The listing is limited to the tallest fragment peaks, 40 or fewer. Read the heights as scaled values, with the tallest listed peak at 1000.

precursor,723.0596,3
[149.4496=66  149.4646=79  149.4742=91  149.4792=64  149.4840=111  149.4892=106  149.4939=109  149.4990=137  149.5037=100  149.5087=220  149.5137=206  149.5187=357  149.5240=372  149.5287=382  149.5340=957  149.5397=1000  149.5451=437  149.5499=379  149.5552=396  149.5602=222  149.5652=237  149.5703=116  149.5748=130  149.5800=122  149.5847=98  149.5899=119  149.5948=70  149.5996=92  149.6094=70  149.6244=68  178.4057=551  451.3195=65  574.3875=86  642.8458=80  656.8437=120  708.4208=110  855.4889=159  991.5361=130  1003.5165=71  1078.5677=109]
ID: [+304.2071]-GVLSSQDSPHFQEK[+304.2071]
ID confidence: highly likely
Other contenders: n/a
PTMs: a TMTpro tag on the N-terminus and a TMTpro tag on K14; Elemental formula: C83[13C]14H153N21[15N]4O30; Monoisotopic mass: 2166.1566 Da; Error: +0.2 ppm; Share of listed intensity explained: 9%; Cleavages seen: 6 of 13; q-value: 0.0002; Observed mass: 2166.157 Da; Stretches of unproven order: G1-L3, S4-D7, P9-H10, Q12-E13
Peak labels: 855.4889 -> y4, 991.5361 -> b7, 656.8437 -> b10^2, 708.4208 -> y3, 1078.5677 -> b8, 574.3875 -> b3, 451.3195 -> y1

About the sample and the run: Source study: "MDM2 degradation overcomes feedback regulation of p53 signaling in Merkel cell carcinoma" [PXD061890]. Sample source (organism): Homo sapiens. Peptides were produced with trypsin as the protease. Mass spectrometer: Orbitrap Fusion Lumos. Fragmentation method: HCD.